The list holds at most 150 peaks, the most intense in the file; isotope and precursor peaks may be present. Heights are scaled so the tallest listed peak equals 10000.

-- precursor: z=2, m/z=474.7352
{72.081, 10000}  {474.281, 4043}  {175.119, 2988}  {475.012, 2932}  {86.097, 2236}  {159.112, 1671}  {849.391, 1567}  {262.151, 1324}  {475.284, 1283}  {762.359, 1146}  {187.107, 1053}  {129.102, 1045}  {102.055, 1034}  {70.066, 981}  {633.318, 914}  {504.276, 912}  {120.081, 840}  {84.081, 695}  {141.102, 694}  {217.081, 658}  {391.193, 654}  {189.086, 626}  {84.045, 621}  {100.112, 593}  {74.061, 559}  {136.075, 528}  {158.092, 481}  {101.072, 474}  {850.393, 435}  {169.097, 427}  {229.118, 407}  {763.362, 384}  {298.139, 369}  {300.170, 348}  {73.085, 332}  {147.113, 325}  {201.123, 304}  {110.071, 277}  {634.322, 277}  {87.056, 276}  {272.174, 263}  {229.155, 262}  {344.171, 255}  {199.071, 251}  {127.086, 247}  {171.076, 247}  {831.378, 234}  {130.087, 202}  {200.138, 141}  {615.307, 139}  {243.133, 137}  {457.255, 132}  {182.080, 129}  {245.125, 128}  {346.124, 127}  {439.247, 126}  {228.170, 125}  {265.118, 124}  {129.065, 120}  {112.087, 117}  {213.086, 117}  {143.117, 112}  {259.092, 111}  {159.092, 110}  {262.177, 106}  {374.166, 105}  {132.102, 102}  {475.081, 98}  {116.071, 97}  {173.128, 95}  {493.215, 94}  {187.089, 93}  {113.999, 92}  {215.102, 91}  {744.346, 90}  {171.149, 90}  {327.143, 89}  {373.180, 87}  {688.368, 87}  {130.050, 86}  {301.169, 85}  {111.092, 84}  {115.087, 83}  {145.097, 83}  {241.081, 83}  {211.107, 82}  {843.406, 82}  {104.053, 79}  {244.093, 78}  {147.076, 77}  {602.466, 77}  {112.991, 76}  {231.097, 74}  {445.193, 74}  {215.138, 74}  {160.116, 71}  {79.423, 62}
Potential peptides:
1) VSEEIESR (very strong)
Modifications: none
Theoretical neutral mass: 947.4560 Da
Share of listed intensity explained: 60%
Cleavages seen: 7 of 7
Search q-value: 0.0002
Measured neutral mass: 947.456 Da
Order taken from the database: none
Fragment assignments:
| m/z | ion |
|---|---|
| 72.08 | Imm-V |
| 73.09 | Imm-V iso1 |
| 84.05 | Imm-E-H2O |
| 86.10 | Imm-L/I |
| 102.06 | Imm-E |
| 112.09 | Imm-R-NH3 |
| 158.09 | y1-NH3+ |
| 159.11 | a2+ |
| 160.12 | a2+ iso1 |
| 169.10 | b2-H2O+ |
| 175.12 | y1+ |
| 187.11 | b2+ |
| 189.09 | int SE-CO |
| 199.07 | int SE-H2O |
| 215.14 | int EI-CO |
| 217.08 | int SE |
| 231.10 | int EE-CO |
| 241.08 | int EE-H2O |
| 243.13 | int EI |
| 245.13 | y2-NH3+ |
| 259.09 | int EE |
| 262.15 | y2+ |
| 298.14 | b3-H2O+ |
| 346.12 | int SEE |
| 373.18 | y3-H2O+ |
| 374.17 | y3-NH3+ |
| 391.19 | y3+ |
| 445.19 | b4+ |
| 504.28 | y4+ |
| 615.31 | y5-H2O+ |
| 633.32 | y5+ |
| 634.32 | y5+ iso1 |
| 744.35 | y6-H2O+ |
| 762.36 | y6+ |
| 763.36 | y6+ iso1 |
| 831.38 | y7-H2O+ |
| 849.39 | y7+ |
| 850.39 | y7+ iso1 |

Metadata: Organism of origin: Danio rerio. Conditions of this sample: material: whole larvae; time: 6 days post fertilization. Protease used: trypsin. Measured on Q Exactive.